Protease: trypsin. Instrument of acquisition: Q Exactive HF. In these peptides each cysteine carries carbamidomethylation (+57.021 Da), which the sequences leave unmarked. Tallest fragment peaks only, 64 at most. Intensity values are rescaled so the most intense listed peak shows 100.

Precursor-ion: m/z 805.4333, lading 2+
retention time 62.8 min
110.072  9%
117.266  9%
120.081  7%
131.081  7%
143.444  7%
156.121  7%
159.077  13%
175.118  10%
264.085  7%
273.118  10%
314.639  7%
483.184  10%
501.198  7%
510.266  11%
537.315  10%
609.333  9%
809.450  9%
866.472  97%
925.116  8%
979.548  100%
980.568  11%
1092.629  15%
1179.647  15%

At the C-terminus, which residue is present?
It is arginine (R).

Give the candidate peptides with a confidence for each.
- SATGNSILGSLVFTSR (99%)

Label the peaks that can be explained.
- immonium F, 120.081
- a2, 131.081
- b2, 159.077
- y1, 175.118
- internal TGN, 273.118
- b6-NH3, 501.198
- y4, 510.266
- y5, 609.333
- y7, 809.450
- y8, 866.472
- y9, 979.548
- y10, 1092.629

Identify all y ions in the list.
y1, y4, y5, y7, y8, y9 and y10.